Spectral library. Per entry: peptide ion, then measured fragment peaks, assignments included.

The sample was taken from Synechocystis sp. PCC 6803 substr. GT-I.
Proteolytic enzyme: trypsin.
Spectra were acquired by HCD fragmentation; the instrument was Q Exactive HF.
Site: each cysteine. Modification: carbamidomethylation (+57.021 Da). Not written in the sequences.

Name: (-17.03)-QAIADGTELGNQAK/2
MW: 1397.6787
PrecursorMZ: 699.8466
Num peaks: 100
101.07 15 immonium Q
129.10 73 y1-H2O
130.09 50 y1-NH3
136.08 19
141.07 19 internal GT-H2O
147.11 139 y1
155.08 33 a2
157.13 56 internal AI-CO
159.08 38 internal GT
173.13 57
183.08 40 b2
185.13 69 internal AI
185.16 86
187.07 65 internal AD
200.14 15 y2-H2O
201.12 83 y2-NH3
213.16 18
218.15 175 y2
228.10 18
231.10 14 internal TE
240.13 13
243.11 33 internal NQ
244.09 93 internal ADG
256.09 39 internal DGT-H2O
268.17 510 a3
270.11 31
274.10 18 internal DGT
296.16 999 b3
299.13 61
300.13 37 internal GNQ
300.16 234 internal IAD
309.12 88
314.21 16
327.13 89
328.20 52 y3-H2O
329.18 54 y3-NH3
339.20 86 a4
345.14 17 internal ADGT
346.21 104 y3
357.18 45 internal IADG
367.20 273 b4
371.17 36 internal GNQA
385.14 54
403.15 18 internal DGTE
413.21 17 internal LGNQ
436.22 40
438.16 38
440.21 16
443.22 14 y4-NH3
450.23 45 y9-H2O²⁺
456.17 54
460.25 133 y4
474.19 14
482.22 154 b5
484.25 17
498.22 15
498.74 13
500.25 56 y5-NH3
507.75 51 y10-H2O²⁺
517.27 725 y5
534.26 74
539.25 56 b6
543.26 69 y11-H2O²⁺
569.26 49
576.28 19
594.29 31
604.27 32
613.33 44 y6-NH3
622.28 117 b7-H2O
630.36 523 y6
640.29 48 b7
678.04 12
682.33 15
690.84 13 precursor-H2O²⁺
733.31 35
741.39 68 y7-H2O
742.38 45
751.33 102 b8-H2O
759.40 393 y7
771.36 12
815.35 12
842.44 12 y8-H2O
860.45 186 y8
864.41 14 b9-H2O
868.38 14
869.37 15
899.46 145 y9-H2O
917.47 679 y9
996.47 12
997.46 33
1014.48 207 y10-H2O
1016.47 27
1032.50 544 y10
1052.48 13
1067.51 32
1071.52 13
1082.52 16
1083.52 46
1085.52 145 y11-H2O
1103.53 139 y11
Est. probability: 99%

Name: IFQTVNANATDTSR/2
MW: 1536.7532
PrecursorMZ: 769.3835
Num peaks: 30
111.77 67
120.08 338 immonium F
124.30 66
126.68 77
133.86 78
136.08 89
149.98 70
157.10 95
167.70 85
211.02 588
211.04 374
212.10 89 internal QT-H2O
225.30 83
230.11 81 internal QT
233.16 412 a2
261.16 159 b2
265.83 69
276.13 144 internal FQ
363.20 113 y3
389.22 136 b3
407.45 79
509.49 68
633.33 82
659.22 96
764.35 294 y7
835.39 132 y8
949.43 999 y9
1048.50 507 y10
1149.55 804 y11
1277.61 133 y12
Est. probability: 99%

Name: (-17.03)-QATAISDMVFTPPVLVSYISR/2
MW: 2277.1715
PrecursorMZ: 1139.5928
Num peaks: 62
175.12 28 y1
262.15 27 y2
266.11 16 b3-H2O
284.12 41 b3
309.16 19
316.15 14 internal ISD
327.17 48 a4
334.11 27 internal SDM
337.15 82 b4-H2O
355.16 352 b4
375.23 15 y3
433.17 31 internal SDMV
440.25 155 a5
468.25 648 b5
484.17 31
506.33 26 internal PPVLV
537.27 40 b6-H2O
546.26 13
555.28 95 b6
565.83 22 y10²⁺
580.24 16
625.33 69 y5
652.29 63 b7-H2O
670.25 34
670.30 276 b7
681.29 20
685.32 14
724.40 19 y6
741.28 26
783.34 22 b8-H2O
801.34 153 b8
829.37 13
837.49 40 y7
854.41 12
865.40 12
869.52 13
882.40 19 b9-H2O
900.41 84 b9
1033.61 36 y9
1112.65 14 y10-H2O
1113.64 41 y10-NH3
1126.53 13
1126.86 13
1130.66 999 y10
1133.37 18
1136.71 12
1137.12 16
1137.53 15
1148.53 17 b11
1187.68 20
1231.71 329 y11
1277.71 19
1312.71 18
1360.76 33 y12-H2O
1378.77 461 y12
1425.80 19
1477.84 135 y13
1522.79 16
1523.79 18
1608.88 39 y14
1723.90 35 y15
1810.94 89 y16
Est. probability: 99%

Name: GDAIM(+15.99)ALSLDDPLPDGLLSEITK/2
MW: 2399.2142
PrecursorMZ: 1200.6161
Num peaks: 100
175.12 25
219.08 78 internal M(+15.99)A
243.11 24
244.09 141 b3
248.16 92 y2
261.13 58 internal IM(+15.99)
304.19 36
311.17 27
317.22 24
329.18 23 a4
332.16 222 internal AIM(+15.99)
357.18 85 b4
361.24 63 y3
376.15 77
383.19 29 internal LPDG
391.13 105
403.20 91 internal AIM(+15.99)A
440.22 35 b5-CH4SO
462.17 59
476.22 61 a5
486.20 79 b5-H2O
490.29 81 y4
496.28 33 internal PDGLL
504.21 97 b5
511.25 150 b6-CH4SO
516.29 63
547.26 75 a6
552.28 26
557.24 68 b6-H2O
569.31 28
575.25 295 b6
577.32 190 y5
606.33 25
624.34 158 b7-CH4SO
638.25 69
643.31 25
644.27 32
660.34 107 a7
662.28 33
669.29 25
670.33 27 b7-H2O
686.32 31
688.33 224 b7
690.40 119 y6
706.43 28
711.37 30 b8-CH4SO
712.35 23
757.35 93 b8-H2O
762.33 25
775.37 96 b8
785.32 118
803.49 33 y7
807.42 24
825.44 111
860.51 305 y8
870.44 32 b9-H2O
884.39 26
922.48 27
964.59 23
1003.48 28 b10
1043.54 34
1072.59 664 y10
1118.50 27 b11
1138.70 32
1158.69 25
1170.72 23
1174.23 111
1174.73 211
1175.72 128
1181.70 72
1183.24 159
1183.74 381
1186.66 35
1192.24 28
1192.62 28
1193.21 35
1195.07 77
1195.73 90
1196.07 80
1196.97 58
1264.72 25 y12-H2O
1282.73 999 y12
1328.64 35 b13
1329.63 36 b13+i
1368.67 52
1397.75 256 y13
1430.71 55
1501.76 30
1512.78 448 y14
1553.85 55
1625.86 219 y15
1641.88 62
1668.89 61
1694.88 65 y16-H2O
1712.90 578 y16
1740.95 24
1767.96 26
1825.98 170 y17
1897.02 174 y18
2045.04 23
Est. probability: 99%